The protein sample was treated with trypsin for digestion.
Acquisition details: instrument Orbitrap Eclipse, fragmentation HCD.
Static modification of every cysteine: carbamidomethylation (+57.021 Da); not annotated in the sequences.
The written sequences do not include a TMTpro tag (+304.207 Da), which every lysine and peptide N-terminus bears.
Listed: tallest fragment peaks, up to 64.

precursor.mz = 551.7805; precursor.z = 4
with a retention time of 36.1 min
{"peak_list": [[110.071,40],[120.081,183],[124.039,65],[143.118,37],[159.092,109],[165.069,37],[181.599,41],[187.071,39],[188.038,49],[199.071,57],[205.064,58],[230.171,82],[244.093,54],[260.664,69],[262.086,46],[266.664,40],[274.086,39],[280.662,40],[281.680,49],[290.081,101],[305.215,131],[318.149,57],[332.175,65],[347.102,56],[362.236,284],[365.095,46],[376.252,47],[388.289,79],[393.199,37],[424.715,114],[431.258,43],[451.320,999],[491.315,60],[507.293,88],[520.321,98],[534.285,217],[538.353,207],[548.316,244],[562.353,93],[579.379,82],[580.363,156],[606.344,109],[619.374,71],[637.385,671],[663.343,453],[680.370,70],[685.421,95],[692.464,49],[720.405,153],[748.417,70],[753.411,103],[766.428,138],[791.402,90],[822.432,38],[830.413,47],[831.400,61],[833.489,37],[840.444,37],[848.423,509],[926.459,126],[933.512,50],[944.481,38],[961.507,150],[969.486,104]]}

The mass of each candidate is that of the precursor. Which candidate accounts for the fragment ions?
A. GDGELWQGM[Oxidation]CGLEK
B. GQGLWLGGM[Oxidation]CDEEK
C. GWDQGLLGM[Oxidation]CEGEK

C, namely GWDQGLLGM[Oxidation]CEGEK.

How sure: 0.99
Assigned peaks:
  159.09 W immonium
  187.07 int. EG
  205.06 int. GM[Oxidation]
  244.09 int. DQ
  262.09 int. CE-CO
  281.68 y2-H2O^2
  290.08 int. CE
  305.22 tag ion
  318.15 int. LGM[Oxidation]
  347.10 int. CEG
  362.24 b1
  365.10 int. GM[Oxidation]C
  451.32 y1
  520.32 a2
  548.32 b2
  562.35 y2-H2O
  580.36 y2
  619.37 y3-H2O
  637.39 y3
  663.34 b3
  748.42 y4-H2O
  766.43 y4
  791.40 b4
  830.41 b5-H2O
  831.40 b5-NH3
  848.42 b5
  926.46 y5
  933.51 a6
  944.48 b6-NH3
  961.51 b6